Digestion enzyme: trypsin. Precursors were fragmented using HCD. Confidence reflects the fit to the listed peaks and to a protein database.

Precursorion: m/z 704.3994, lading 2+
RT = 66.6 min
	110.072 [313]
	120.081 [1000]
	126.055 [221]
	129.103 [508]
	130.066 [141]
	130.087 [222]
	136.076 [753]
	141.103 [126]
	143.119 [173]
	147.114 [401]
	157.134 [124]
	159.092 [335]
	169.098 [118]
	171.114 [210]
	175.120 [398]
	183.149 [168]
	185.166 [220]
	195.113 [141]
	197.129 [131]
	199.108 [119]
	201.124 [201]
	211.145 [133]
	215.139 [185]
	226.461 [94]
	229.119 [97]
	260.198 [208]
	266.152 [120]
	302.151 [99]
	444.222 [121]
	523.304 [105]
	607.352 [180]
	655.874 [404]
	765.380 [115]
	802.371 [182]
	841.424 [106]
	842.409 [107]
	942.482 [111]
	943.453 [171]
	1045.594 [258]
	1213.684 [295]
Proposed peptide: PPPAPLLDFAELK, probability 99%
Elemental formula: C68H106N14O18
Calculated monoisotopic mass: 1406.7810 Da
Mass error: +2.3 ppm
Matched intensity: 42%
Interpreted peaks:
	110.072 [313] "unassigned"
	120.081 [1000] "immonium F"
	126.055 [221] "unassigned"
	129.103 [508] "y1-H2O+"
	130.066 [141] "unassigned"
	130.087 [222] "y1-NH3+"
	136.076 [753] "unassigned"
	141.103 [126] "unassigned"
	143.119 [173] "unassigned"
	147.114 [401] "y1+"
	157.134 [124] "unassigned"
	159.092 [335] "unassigned"
	169.098 [118] "unassigned"
	171.114 [210] "unassigned"
	175.120 [398] "unassigned"
	183.149 [168] "unassigned"
	185.166 [220] "unassigned"
	195.113 [141] "b2+"
	197.129 [131] "unassigned"
	199.108 [119] "unassigned"
	201.124 [201] "unassigned"
	211.145 [133] "unassigned"
	215.139 [185] "unassigned"
	226.461 [94] "unassigned"
	229.119 [97] "unassigned"
	260.198 [208] "y2+"
	266.152 [120] "internal PPA"
	302.151 [99] "unassigned"
	444.222 [121] "unassigned"
	523.304 [105] "y9++"
	607.352 [180] "y5+"
	655.874 [404] "y12++"
	765.380 [115] "unassigned"
	802.371 [182] "unassigned"
	841.424 [106] "unassigned"
	842.409 [107] "unassigned"
	942.482 [111] "unassigned"
	943.453 [171] "unassigned"
	1045.594 [258] "y9+"
	1213.684 [295] "y11+"